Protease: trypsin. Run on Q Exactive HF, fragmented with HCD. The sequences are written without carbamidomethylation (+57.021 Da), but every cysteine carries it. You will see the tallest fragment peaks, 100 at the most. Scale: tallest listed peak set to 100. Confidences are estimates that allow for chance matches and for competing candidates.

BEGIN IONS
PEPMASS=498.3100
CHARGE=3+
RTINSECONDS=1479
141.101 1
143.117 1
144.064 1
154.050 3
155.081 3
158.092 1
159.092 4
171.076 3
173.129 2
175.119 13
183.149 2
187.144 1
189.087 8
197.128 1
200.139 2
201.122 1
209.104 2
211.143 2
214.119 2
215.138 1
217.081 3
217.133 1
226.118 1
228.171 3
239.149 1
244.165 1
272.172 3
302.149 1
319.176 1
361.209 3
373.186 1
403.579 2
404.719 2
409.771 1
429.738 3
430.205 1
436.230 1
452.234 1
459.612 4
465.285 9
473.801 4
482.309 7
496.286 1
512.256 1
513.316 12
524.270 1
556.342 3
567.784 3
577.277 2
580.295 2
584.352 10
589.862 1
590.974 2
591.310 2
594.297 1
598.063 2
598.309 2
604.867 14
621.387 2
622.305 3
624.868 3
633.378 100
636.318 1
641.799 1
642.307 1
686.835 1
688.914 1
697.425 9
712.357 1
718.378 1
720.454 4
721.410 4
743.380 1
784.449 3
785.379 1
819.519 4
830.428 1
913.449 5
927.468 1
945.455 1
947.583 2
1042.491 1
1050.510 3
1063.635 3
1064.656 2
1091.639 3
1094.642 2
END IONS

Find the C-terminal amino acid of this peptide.
R, that is, arginine.

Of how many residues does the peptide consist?
Residue count: 13.

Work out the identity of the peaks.
y1: 175.119
y4: 482.309
y9(2+): 556.342
y10(2+): 604.867
y10(3+): 403.579
y11(2+): 633.378
y12(2+): 697.425
b2: 228.171
y1-17: 158.092
y4-17: 465.285
y5-17: 621.387
y6-17: 720.454
y7-17: 819.519
y8-17: 947.583
y9-17: 1094.642
y11-17(2+): 624.868
y12-17(2+): 688.914
b2-17: 211.143
b10-17: 1091.639
internal-GP: 155.081
internal-GPF: 302.149
internal-PFQ: 373.186
internal-GPFQ: 430.205

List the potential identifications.
1) VKGPFQVVRPPLR [99%]